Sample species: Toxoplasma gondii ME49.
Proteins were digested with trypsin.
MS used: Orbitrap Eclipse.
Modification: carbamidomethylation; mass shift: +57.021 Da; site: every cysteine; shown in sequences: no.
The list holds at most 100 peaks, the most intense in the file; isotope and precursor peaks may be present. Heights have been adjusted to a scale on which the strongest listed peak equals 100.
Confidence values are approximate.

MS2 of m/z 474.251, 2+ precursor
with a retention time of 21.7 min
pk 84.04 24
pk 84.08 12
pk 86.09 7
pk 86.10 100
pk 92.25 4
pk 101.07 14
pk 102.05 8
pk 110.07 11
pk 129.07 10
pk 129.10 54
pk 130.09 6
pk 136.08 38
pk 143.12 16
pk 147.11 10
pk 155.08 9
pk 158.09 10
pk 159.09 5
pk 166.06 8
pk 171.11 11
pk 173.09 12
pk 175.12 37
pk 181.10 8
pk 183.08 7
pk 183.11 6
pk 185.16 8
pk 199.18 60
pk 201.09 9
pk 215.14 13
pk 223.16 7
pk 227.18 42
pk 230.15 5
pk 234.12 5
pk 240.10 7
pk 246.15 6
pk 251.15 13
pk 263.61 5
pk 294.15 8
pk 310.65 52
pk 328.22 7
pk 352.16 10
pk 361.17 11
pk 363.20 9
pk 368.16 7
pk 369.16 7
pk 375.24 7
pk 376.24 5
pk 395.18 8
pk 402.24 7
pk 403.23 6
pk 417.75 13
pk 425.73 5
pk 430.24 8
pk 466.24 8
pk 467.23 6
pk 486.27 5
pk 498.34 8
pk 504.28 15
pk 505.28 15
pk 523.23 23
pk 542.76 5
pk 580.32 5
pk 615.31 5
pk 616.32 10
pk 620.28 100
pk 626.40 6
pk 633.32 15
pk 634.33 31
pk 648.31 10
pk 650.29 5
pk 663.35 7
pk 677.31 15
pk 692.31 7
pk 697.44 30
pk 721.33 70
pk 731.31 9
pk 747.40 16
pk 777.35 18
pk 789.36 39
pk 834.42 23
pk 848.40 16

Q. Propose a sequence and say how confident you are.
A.
1. LLTPCSTR (prob. 99%)

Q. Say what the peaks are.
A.
86.10 imm L/I
158.09 y1-17
175.12 y1
199.18 a2
215.14 int. LT
227.18 b2
310.65 y5(2+)
328.22 b3
352.16 y6-18(2+)
361.17 y6(2+)
363.20 y3
523.23 y4
620.28 y5
721.33 y6
834.42 y7

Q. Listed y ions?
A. y1, y3, y4, y5, y6 and y7.

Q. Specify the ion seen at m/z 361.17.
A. m/z 361.17 is assigned as y6(2+), that is, the last 6 residues (TPCSTR), charge 2+.

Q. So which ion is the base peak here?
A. The peak at m/z 86.10 is the ion imm L/I, which here means the immonium ion of leucine or isoleucine.